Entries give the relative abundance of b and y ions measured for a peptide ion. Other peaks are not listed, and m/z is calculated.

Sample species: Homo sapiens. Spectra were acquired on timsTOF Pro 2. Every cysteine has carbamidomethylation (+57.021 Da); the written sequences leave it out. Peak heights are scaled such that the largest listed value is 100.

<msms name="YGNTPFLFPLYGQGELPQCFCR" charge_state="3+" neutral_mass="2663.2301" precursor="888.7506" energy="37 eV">
<mass_to_charge>434.1837 867.3600 642.2487 680.3038 482.2180 940.4564 936.4320 980.4441 862.8978 793.3879</mass_to_charge>
<y>100.0 74.7 59.1 55.9 53.2 44.8 42.8 25.3 24.7 7.1</y>
<label>"y_6++" "y_6" "y_4" "b_6" "y_3" "b_8" "y_15++" "y_7" "y_14++" "b_7"</label>
</msms>

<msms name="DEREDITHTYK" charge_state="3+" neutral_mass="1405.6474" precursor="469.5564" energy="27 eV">
<mass_to_charge>530.2205 430.1932 630.7782 645.2474 649.3304 996.4381 859.3792 1006.4840</mass_to_charge>
<y>100.0 84.6 59.4 49.7 46.1 23.1 6.3 6.3</y>
<label>"b_4" "b_7++" "b_10++" "b_5" "y_5" "b_8" "b_7" "y_8"</label>
</msms>

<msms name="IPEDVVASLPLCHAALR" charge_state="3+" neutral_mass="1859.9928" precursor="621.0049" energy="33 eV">
<mass_to_charge>761.4139 604.8320 554.2820 787.4058 653.3505 567.3362 874.4616 727.3668 937.5037</mass_to_charge>
<y>100.0 94.8 78.3 78.3 77.3 71.1 71.1 51.6 22.7</y>
<label>"y_14++" "y_11++" "b_5" "b_15++" "b_6" "y_5" "y_16++" "y_6" "y_8"</label>
</msms>